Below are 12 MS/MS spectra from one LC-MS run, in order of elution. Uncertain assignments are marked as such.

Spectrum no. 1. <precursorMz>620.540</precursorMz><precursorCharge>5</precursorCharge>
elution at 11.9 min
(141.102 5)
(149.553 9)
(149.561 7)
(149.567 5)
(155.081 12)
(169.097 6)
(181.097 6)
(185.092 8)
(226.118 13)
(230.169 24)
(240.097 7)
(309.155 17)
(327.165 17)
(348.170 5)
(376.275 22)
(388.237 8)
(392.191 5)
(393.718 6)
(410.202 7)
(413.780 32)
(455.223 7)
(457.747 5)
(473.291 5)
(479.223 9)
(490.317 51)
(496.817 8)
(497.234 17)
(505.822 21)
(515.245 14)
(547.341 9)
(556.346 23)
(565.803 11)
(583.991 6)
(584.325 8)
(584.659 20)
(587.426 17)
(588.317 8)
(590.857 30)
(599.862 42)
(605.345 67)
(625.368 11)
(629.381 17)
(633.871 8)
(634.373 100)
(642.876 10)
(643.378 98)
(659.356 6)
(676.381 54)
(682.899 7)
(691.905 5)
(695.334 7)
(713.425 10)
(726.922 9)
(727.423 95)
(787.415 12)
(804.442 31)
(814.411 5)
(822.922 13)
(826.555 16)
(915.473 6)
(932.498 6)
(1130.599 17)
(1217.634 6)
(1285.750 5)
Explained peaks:
376.275	y1
490.317	y2
605.345	y3
676.381	y4
804.442	y5
932.498	y6
1130.599	y8
565.803	y8(2+)
1217.634	y9
822.922	y14(2+)
587.426	b1
826.555	b4
413.780	b4(2+)
505.822	b6(2+)
556.346	b7(2+)
599.862	b8(2+)
1285.750	b9
643.378	b9(2+)
691.905	b10(2+)
727.423	b11(2+)
473.291	y2-NH3
588.317	y3-NH3
659.356	y4-NH3
787.415	y5-NH3
393.718	y5-H2O(2+)
915.473	y6-NH3
457.747	y6-H2O(2+)
814.411	y14-NH3(2+)
496.817	b6-H2O(2+)
547.341	b7-H2O(2+)
590.857	b8-H2O(2+)
634.373	b9-H2O(2+)
682.899	b10-H2O(2+)
141.102	internal PA-CO
155.081	internal PG
169.097	internal PA
185.092	internal PS
226.118	internal APG
309.155	internal PTQ-H2O
327.165	internal PTQ
455.223	internal PTQQ
515.245	internal PGATTS
230.169	intact tag
Peptide matches:
1. (+229.16)-K(+229.16)PAAPSTSSPAPGATTSPTQQADNK(+229.16) at M+1 [near certain]

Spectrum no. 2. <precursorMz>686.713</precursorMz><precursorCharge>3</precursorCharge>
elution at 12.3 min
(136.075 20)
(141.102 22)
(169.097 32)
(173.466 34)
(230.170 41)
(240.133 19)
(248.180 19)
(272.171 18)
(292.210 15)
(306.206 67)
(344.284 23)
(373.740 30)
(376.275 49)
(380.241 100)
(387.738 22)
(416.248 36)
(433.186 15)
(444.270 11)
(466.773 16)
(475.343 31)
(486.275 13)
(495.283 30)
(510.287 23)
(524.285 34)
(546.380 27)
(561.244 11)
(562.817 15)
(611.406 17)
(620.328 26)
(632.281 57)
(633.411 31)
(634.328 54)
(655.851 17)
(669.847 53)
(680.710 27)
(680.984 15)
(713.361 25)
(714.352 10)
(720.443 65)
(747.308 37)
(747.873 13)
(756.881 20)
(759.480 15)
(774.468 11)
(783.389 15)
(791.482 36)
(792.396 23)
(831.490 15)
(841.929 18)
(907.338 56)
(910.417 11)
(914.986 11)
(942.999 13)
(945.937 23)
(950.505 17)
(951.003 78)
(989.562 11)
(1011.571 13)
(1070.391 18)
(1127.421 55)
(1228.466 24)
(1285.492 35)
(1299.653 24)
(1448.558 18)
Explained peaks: no ion series assigned
Peptide matches: no peptide assigned

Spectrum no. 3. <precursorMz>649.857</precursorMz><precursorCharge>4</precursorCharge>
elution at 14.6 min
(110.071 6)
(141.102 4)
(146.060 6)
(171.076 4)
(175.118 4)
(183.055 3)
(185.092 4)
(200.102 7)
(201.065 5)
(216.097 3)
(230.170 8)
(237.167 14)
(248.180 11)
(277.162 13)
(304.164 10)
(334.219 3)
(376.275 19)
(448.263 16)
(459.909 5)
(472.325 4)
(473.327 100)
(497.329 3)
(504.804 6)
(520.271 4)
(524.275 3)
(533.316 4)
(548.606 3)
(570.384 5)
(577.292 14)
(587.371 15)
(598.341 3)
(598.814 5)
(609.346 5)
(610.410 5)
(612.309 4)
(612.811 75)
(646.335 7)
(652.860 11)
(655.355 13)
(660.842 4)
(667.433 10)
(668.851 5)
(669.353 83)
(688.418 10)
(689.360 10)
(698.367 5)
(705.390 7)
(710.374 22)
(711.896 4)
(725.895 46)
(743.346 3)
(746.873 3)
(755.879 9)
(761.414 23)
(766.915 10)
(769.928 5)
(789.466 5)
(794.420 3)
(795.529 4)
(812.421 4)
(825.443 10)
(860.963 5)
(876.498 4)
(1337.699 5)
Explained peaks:
376.275	y1
473.327	y2
237.167	y2(2+)
587.371	y3
688.418	y4
789.466	y5
876.498	y6
520.271	b7(2+)
577.292	b8(2+)
612.811	b9(2+)
1337.699	b10
669.353	b10(2+)
725.895	b11(2+)
761.414	b12(2+)
825.443	b13(2+)
860.963	b14(2+)
660.842	b10-NH3(2+)
200.102	internal AQ
216.097	internal TN
110.071	imm H
230.170	intact tag
Peptide matches:
1. (+229.16)-VSH(+57.02)QTEANALIAQASTTNPK(+229.16) [toss-up]
2. (+229.16)-VSHQTE(+57.02)ANALIAQASTTNPK(+229.16) [long shot]
These differ only in where the modification sits.

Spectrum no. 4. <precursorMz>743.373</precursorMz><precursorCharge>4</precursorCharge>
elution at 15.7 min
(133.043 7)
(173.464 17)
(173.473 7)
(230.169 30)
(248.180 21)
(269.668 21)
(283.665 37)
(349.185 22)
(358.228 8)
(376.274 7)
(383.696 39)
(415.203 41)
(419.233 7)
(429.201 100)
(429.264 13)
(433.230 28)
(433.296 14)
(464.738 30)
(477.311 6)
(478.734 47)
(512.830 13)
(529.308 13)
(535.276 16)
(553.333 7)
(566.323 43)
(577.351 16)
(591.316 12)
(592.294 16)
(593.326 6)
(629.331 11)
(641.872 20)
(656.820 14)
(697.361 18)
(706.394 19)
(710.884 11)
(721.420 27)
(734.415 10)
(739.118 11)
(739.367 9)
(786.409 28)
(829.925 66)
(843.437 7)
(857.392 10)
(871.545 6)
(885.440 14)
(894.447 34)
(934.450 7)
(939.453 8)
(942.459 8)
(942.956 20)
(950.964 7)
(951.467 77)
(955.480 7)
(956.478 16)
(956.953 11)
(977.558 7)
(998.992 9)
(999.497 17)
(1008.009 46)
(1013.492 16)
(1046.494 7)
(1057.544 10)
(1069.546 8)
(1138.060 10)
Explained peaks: no ion series assigned
Peptide matches: unidentified

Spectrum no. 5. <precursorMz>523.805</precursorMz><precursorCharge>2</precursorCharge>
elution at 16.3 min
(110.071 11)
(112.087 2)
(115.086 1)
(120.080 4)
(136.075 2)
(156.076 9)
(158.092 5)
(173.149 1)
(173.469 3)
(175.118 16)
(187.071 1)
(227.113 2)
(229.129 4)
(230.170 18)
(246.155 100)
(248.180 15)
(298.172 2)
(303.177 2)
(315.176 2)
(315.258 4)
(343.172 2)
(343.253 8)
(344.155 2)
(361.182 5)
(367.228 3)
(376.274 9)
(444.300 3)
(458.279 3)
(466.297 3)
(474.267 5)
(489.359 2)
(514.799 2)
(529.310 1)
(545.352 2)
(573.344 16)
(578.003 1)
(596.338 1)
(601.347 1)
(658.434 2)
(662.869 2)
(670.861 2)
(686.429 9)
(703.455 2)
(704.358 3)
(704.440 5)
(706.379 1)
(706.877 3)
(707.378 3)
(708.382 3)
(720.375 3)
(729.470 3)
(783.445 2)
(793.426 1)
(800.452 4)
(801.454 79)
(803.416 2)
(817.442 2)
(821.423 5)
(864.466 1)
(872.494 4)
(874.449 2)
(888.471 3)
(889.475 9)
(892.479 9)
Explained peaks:
175.118	y1
246.155	y2
361.182	y3
474.267	y4
704.358	y6
343.253	b1
444.300	b2
573.344	b3
686.429	b4
801.454	b5
872.494	b6
158.092	y1-NH3
229.129	y2-NH3
343.172	y3-H2O
344.155	y3-NH3
783.445	b5-H2O
315.258	a1
545.352	a3
658.434	a4
514.799	precursor-H2O(2+)
187.071	internal N(+0.98)A
112.087	imm R-NH3
230.170	intact tag
Peptide matches:
1. (+229.16)-LTELN(+0.98)AR [near certain]

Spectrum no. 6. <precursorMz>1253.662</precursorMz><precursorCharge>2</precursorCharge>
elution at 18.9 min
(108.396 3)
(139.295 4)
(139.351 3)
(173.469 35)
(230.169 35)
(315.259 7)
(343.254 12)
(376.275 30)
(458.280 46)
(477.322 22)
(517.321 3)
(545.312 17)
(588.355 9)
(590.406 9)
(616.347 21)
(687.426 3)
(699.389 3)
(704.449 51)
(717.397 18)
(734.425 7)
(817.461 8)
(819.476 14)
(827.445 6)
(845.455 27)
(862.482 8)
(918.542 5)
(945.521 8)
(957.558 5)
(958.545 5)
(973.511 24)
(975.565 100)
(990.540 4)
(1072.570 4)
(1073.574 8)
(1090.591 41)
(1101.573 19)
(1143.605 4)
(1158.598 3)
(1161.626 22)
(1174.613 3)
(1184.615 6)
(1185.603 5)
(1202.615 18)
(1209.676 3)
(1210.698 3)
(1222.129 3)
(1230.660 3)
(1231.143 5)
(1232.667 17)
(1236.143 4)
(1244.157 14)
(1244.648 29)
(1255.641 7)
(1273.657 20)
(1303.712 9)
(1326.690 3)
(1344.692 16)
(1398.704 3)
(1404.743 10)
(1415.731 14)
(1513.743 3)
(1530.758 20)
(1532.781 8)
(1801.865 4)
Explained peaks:
376.275	y1
477.322	y2
590.406	y3
704.449	y4
819.476	y5
918.542	y6
975.565	y7
1090.591	y8
1161.626	y9
1232.667	y10
1303.712	y11
1404.743	y12
343.254	b1
458.280	b2
545.312	b3
616.347	b4
717.397	b5
845.455	b6
973.511	b7
1101.573	b8
1202.615	b9
1273.657	b10
1344.692	b11
1415.731	b12
1530.758	b13
1801.865	b16
687.426	y4-NH3
957.558	y7-H2O
958.545	y7-NH3
1073.574	y8-NH3
699.389	b5-H2O
827.445	b6-H2O
1184.615	b9-H2O
1185.603	b9-NH3
1255.641	b10-H2O
1326.690	b11-H2O
1398.704	b12-NH3
315.259	a1
517.321	a3
588.355	a4
817.461	a6
945.521	a7
1244.157	precursor-H2O(2+)
1244.648	precursor-NH3(2+)
230.169	intact tag
Peptide matches:
1. (+229.16)-LDSATQQQTAAAN(+0.98)GVDNLTK(+229.16) at M+1 [very likely]

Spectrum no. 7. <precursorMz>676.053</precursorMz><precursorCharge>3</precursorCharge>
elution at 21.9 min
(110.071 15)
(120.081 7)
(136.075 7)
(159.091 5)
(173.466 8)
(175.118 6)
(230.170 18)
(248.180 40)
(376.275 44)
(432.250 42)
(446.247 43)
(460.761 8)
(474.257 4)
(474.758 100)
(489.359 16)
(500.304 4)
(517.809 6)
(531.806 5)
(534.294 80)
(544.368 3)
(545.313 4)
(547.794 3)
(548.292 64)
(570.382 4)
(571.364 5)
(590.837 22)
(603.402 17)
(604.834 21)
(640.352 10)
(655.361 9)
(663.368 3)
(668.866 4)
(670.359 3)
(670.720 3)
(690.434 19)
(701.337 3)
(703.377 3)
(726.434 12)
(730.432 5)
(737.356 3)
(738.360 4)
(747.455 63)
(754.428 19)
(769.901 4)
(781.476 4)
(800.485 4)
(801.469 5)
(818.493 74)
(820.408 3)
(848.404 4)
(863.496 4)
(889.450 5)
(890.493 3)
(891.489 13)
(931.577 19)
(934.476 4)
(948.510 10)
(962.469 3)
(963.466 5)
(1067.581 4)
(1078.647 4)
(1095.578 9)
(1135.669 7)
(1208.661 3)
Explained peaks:
376.275	y1
489.359	y2
603.402	y3
690.434	y4
747.455	y5
818.493	y6
931.577	y7
1078.647	y8
1135.669	y9
655.361	b5
754.428	b6
891.489	b7
446.247	b7(2+)
948.510	b8
474.758	b8(2+)
1095.578	b9
548.292	b9(2+)
1208.661	b10
604.834	b10(2+)
640.352	b11(2+)
668.866	b12(2+)
730.432	y5-NH3
800.485	y6-H2O
801.469	y6-NH3
703.377	b13-H2O(2+)
726.434	a6
863.496	a7
1067.581	a9
110.071	imm H
120.081	imm F
230.170	intact tag
Peptide matches:
1. (+229.16)-Q(-17.03)LGGSVHGFIAGSNIK(+229.16) [likely]

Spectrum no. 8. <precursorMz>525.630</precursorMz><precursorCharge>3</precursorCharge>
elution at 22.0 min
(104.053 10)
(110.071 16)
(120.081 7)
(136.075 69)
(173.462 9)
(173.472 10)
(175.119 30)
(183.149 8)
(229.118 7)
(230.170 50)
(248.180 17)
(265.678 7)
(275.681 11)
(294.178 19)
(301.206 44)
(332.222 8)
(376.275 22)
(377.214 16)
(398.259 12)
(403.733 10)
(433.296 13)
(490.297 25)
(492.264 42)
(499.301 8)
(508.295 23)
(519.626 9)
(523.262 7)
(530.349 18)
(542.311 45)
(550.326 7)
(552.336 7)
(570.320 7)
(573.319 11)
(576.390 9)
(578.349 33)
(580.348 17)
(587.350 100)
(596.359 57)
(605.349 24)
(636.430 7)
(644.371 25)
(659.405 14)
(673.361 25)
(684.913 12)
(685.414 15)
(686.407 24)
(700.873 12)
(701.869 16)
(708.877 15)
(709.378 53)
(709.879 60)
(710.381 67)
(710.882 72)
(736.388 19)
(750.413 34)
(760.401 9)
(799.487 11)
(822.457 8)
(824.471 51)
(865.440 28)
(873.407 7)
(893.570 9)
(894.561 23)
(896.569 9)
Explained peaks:
175.119	y1
490.297	y4
644.371	y6
301.206	b1
573.319	b4
686.407	b5
799.487	b6
519.626	precursor-NH3(3+)
104.053	imm M
230.170	intact tag
Peptide matches:
1. (+229.16)-AGQSILMPGTTIR at M+1 [long shot]
2. (+229.16)-AGQSILMGPTTIR at M+1 [long shot]
These differ by one swap of neighbours.

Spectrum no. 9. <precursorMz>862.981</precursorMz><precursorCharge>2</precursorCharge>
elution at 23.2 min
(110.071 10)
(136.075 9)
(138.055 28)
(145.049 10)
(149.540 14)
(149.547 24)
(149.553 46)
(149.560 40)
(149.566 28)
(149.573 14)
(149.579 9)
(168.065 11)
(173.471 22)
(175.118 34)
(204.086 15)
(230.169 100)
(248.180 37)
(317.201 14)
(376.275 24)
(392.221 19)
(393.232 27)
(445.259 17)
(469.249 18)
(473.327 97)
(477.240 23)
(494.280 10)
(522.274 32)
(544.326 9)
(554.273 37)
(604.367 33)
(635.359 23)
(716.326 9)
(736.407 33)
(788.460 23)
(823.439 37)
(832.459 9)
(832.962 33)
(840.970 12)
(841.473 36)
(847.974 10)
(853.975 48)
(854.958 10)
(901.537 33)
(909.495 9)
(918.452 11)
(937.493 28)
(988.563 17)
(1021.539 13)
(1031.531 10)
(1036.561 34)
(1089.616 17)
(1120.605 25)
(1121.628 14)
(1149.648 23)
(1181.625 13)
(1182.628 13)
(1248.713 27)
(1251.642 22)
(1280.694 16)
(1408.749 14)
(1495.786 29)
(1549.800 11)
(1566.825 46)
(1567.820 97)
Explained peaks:
376.275	y1
473.327	y2
604.367	y3
901.537	y6
988.563	y7
1089.616	y8
393.232	b1
522.274	b2
635.359	b3
736.407	b4
823.439	b5
1021.539	b7
1120.605	b8
1251.642	b9
494.280	a2
853.975	precursor-NH3(2+)
136.075	imm Y
230.169	intact tag
Peptide matches:
1. (+229.16)-YELTSPTVMPK(+229.16) at M+1 [very likely]

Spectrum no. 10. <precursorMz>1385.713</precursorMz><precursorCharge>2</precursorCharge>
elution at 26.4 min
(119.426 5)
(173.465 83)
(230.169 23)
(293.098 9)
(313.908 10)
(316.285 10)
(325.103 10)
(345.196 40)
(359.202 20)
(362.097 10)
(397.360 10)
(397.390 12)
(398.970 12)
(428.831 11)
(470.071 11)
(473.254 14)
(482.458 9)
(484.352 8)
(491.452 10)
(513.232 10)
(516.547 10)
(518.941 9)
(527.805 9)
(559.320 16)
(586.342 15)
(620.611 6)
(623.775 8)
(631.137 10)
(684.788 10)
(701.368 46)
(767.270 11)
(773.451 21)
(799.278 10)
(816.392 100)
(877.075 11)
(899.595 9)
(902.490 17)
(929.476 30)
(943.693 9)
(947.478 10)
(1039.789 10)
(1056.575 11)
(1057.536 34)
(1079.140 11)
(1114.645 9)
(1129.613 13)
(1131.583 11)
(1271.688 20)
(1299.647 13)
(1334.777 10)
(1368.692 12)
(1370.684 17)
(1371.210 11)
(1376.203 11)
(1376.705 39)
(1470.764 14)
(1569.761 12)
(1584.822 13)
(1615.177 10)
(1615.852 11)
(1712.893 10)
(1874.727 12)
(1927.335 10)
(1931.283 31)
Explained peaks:
359.202	y3
559.320	y5
773.451	y7
902.490	y8
1129.613	y10
1271.688	y12
1470.764	y14
1584.822	y15
1712.893	y16
345.196	b1
473.254	b2
586.342	b3
701.368	b4
816.392	b5
929.476	b6
1057.536	b7
1299.647	b9
1370.684	b10
1569.761	b12
1376.203	precursor-H2O(2+)
1376.705	precursor-NH3(2+)
230.169	intact tag
Peptide matches:
1. (+229.16)-DQLDDIQQNAQAAQVETLSISPR at M+1 [near certain]

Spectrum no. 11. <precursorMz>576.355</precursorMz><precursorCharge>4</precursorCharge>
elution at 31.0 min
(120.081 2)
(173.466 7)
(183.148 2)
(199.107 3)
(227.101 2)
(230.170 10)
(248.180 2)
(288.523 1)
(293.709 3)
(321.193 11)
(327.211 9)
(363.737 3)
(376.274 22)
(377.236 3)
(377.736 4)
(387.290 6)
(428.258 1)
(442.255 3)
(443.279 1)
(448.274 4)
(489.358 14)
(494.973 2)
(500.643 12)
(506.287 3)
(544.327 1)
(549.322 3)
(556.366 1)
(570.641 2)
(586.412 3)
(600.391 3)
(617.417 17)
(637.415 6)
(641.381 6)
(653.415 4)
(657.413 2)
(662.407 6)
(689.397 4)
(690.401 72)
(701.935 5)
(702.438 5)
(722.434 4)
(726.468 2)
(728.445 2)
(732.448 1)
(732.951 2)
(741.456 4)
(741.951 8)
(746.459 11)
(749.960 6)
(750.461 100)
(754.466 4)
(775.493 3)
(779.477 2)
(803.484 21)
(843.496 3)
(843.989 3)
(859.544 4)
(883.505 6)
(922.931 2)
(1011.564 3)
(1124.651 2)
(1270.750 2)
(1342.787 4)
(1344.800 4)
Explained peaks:
376.274	y1
489.358	y2
617.417	y3
746.459	y4
859.544	y5
701.935	y7(2+)
750.461	y8(2+)
500.643	y8(3+)
377.236	b1
448.274	b2
690.401	b4
803.484	b5
722.434	b8(2+)
843.496	b10(2+)
600.391	y3-NH3
728.445	y4-H2O
741.456	y8-H2O(2+)
741.951	y8-NH3(2+)
549.322	a3
662.407	a4
775.493	a5
544.327	internal E(+57.02)K(+229.16)
641.381	internal PE(+57.02)K(+229.16)
657.413	internal E(+57.02)K(+229.16)I
754.466	internal LPE(+57.02)K(+229.16)
883.505	internal PE(+57.02)K(+229.16)IE
1011.564	internal PE(+57.02)K(+229.16)IEQ
120.081	imm F
230.170	intact tag
702.438	y7(2+) iso1
Peptide matches:
1. (+229.16)-FAELLPE(+57.02)K(+229.16)IEQIK(+229.16) [likely]

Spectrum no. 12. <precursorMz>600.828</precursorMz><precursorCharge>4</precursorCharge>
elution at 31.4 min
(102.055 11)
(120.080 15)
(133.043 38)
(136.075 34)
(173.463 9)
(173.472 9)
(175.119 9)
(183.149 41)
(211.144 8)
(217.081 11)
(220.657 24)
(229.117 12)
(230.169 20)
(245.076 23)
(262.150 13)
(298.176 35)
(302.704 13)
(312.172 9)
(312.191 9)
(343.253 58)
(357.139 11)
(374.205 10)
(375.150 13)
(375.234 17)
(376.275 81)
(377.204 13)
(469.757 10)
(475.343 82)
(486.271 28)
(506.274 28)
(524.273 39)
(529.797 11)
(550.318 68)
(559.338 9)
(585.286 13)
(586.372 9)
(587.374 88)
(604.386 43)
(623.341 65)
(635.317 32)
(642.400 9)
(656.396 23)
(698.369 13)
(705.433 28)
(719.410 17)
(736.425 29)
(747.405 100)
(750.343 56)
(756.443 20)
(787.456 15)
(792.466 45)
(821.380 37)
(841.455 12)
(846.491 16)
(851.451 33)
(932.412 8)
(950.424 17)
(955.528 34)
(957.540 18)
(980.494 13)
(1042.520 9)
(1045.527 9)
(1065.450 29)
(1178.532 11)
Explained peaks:
376.275	y1
475.343	y2
604.386	y3
705.433	y4
792.466	y5
955.528	y6
980.494	y15(2+)
343.253	b1
587.374	b3
747.405	b4
957.540	b6
586.372	y3-H2O
469.757	y6-NH3(2+)
719.410	a4
312.191	internal PIT
375.150	internal TGSE
585.286	internal PITGSE
102.055	imm E
120.080	imm F
133.043	imm C(cam)
136.075	imm Y
230.169	intact tag
Peptide matches:
1. (+229.16)-IPFC(+57.02)PITGSEIYSTEVK(+229.16) at M+1 [near certain]

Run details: The sample was taken from Thermochaetoides thermophila. Recorded for this sample: strain: CGMCC 3.17990; material: mycelium; medium: CCM medium; time: 3 days growth; temperature: 30, 50 and 55 °C mixed in one TMT set; fraction: 10. Proteins were subjected to digestion with trypsin. Spectra were acquired by HCD fragmentation; the instrument was Q Exactive Plus.